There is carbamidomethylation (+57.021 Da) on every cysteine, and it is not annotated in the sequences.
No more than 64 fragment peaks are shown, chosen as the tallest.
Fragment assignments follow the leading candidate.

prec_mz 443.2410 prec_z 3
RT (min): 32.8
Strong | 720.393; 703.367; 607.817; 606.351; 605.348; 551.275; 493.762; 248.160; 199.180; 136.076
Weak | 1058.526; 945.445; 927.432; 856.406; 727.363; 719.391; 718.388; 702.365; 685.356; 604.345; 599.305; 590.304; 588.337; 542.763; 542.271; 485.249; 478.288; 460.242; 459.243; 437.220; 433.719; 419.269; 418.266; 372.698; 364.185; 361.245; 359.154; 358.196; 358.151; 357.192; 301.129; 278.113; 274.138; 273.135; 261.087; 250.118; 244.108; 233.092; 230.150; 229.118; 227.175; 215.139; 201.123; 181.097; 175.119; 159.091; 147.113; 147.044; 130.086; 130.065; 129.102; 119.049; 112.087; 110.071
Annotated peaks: 110.071 -> Imm-H, 112.087 -> Imm-R-NH3, 175.119 -> y1, 199.180 -> a2, 227.175 -> b2, 364.185 -> y5-NH3++, 372.698 -> y5++, 437.220 -> y6++, 478.288 -> y3, 485.249 -> y7-NH3++, 493.762 -> y7++, 542.271 -> y8-H2O++, 542.763 -> y8-NH3++, 551.275 -> y8++, 590.304 -> y4-NH3, 599.305 -> y9-NH3++, 607.817 -> y9++, 727.363 -> y5-NH3, 856.406 -> y6-NH3
Candidate: ILDLEHEFRR
Posterior probability: 99%
Alternatives: none
Modified residues: none
Chemical formula: C59H94N18O17
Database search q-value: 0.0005

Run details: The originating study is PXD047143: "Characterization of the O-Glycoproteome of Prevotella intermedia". The biological source of the sample is Prevotella intermedia ATCC 25611 = DSM 20706. Recorded for this sample: strain: ATCC 25611. Proteins were proteolysed with trypsin. For these measurements the instrument was Orbitrap Fusion Lumos.